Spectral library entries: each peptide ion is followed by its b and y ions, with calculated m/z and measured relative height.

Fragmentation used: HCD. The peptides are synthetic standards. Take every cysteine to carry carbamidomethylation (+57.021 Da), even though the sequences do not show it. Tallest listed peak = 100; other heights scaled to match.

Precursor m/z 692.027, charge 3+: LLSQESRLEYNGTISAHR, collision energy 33
<pre>
(1018.51, 8) "y9"
(981.00, 9) "y17 2+"
(924.45, 100) "y16 2+"
(880.94, 11) "y15 2+"
(816.91, 19) "y14 2+"
(752.39, 15) "y13 2+"
(741.40, 9) "y7"
(583.33, 6) "y5"
(470.25, 25) "y4"
(383.21, 7) "y3"
(227.18, 14) "b2"
(175.12, 27) "y1"
</pre>

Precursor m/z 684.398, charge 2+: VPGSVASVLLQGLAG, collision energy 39
<pre>
(1108.64, 8) "b12"
(923.56, 18) "b10"
(810.47, 100) "b9"
(697.39, 91) "b8"
(598.32, 55) "b7"
(511.29, 19) "b6"
(440.25, 32) "b5"
(341.18, 70) "b4"
(254.15, 100) "b3"
(197.13, 24) "b2"
(147.08, 60) "y2"
</pre>

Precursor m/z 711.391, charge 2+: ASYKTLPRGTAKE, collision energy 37
<pre>
(1263.71, 5) "y11"
(1146.63, 2) "b11"
(1100.64, 25) "y10"
(1075.59, 2) "b10"
(972.55, 100) "y9"
(917.52, 1) "b8"
(871.50, 36) "y8"
(758.42, 53) "y7"
(675.87, 4) "y12 2+"
(664.37, 3) "b6"
(661.36, 3) "y6"
(637.86, 5) "b12 2+"
(632.36, 6) "y11 2+"
(551.28, 8) "b5"
(550.82, 11) "y10 2+"
(505.26, 3) "y5"
(450.23, 4) "b4"
(448.24, 2) "y4"
(347.19, 2) "y3"
(322.14, 1) "b3"
(276.16, 8) "y2"
(159.08, 6) "b2"
(148.06, 2) "y1"
</pre>